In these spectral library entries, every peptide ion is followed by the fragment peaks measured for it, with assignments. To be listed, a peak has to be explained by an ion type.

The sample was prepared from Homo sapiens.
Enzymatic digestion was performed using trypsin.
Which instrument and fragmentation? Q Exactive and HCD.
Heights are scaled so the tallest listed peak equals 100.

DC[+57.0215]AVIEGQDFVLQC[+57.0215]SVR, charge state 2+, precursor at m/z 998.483
175.122: 27 (y1)
276.068: 22 (b2)
347.106: 100 (b3)
418.183: 17 (a4)
446.178: 49 (b4)
521.256: 21 (y4)
649.320: 21 (y5)
762.396: 34 (y6)
990.500: 35 (y8-18)
1008.557: 32 (y8)
1123.578: 39 (y9)
1251.598: 16 (y10)
1308.651: 86 (y11)
1420.651: 14 (y12-17)
1437.676: 79 (y12)
1550.749: 69 (y13)
Confidence in the match: confident

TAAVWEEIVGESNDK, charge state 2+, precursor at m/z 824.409
129.104: 28 (y1-18)
130.087: 6 (y1-17)
145.099: 14 (a2)
147.115: 12 (y1)
159.095: 11 (Imm-W)
173.094: 44 (b2)
244.132: 100 (b3)
286.159: 6 (internal VW)
315.207: 20 (a4)
316.134: 7 (internal WE)
343.200: 22 (b4)
445.180: 9 (internal WEE)
463.221: 20 (y4)
529.277: 7 (b5)
592.269: 9 (y5)
649.286: 52 (y6)
748.358: 37 (y7)
861.435: 20 (y8)
990.487: 30 (y9)
1119.524: 37 (y10)
1305.611: 72 (y11)
1404.656: 10 (y12)
Confidence in the match: confident